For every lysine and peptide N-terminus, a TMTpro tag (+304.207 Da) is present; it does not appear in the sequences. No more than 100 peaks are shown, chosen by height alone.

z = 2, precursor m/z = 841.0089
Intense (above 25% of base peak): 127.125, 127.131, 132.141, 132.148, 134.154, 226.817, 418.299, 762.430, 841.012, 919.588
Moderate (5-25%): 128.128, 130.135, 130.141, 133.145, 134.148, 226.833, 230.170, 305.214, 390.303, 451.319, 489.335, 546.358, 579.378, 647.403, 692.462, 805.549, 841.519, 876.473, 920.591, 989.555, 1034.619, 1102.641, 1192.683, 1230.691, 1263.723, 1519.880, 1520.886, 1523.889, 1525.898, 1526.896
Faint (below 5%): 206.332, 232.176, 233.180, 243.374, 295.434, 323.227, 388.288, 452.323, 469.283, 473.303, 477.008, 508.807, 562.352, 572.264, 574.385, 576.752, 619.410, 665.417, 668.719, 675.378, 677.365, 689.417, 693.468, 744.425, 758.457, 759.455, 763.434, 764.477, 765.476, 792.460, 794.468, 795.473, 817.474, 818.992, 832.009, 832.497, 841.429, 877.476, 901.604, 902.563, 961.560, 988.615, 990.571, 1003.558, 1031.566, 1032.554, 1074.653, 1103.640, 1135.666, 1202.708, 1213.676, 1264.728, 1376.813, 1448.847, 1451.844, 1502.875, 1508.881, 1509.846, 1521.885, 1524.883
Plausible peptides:
1) LAGTN[Deamidated]NILQK (near certain)
Error: -2.1 ppm; Intensity explained: 76%; Backbone bonds with an ion: 9 of 9; Source protein: Chemotaxis protein (Bd0663, Q6MQ24); Protein positions: 179-188; Species: Bdellovibrio bacteriovorus; Neutral mass: 1680.003 Da; Order not shown by the fragments: none
Ions assigned:
127.125 reporter ion
127.131 reporter ion
128.128 reporter ion
130.135 reporter ion
130.141 reporter ion
132.141 reporter ion
132.148 reporter ion
133.145 reporter ion
134.148 reporter ion
134.154 reporter ion
305.214 intact tag
390.303 a1
418.299 b1
451.319 y1
452.323 y1 isotope
489.335 b2
546.358 b3
562.352 y2-NH3
579.378 y2
619.410 a4
647.403 b4
692.462 y3
693.468 y3 isotope
744.425 b5-H2O
762.430 b5
763.434 b5 isotope
805.549 y4
832.009 precursor-H2O²⁺
832.497 precursor-NH3²⁺
841.012 precursor²⁺
841.519 precursor²⁺ isotope
876.473 b6
877.476 b6 isotope
902.563 y5-NH3
919.588 y5
920.591 y5 isotope
961.560 a7
989.555 b7
1034.619 y6
1074.653 a8
1102.641 b8
1103.640 b8 isotope
1135.666 y7
1192.683 y8
1202.708 a9
1213.676 b9-NH3
1230.691 b9
1263.723 y9
1264.728 y9 isotope

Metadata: The proteins were cleaved with trypsin. The mass spectrometer used for acquisition was Orbitrap Fusion Lumos.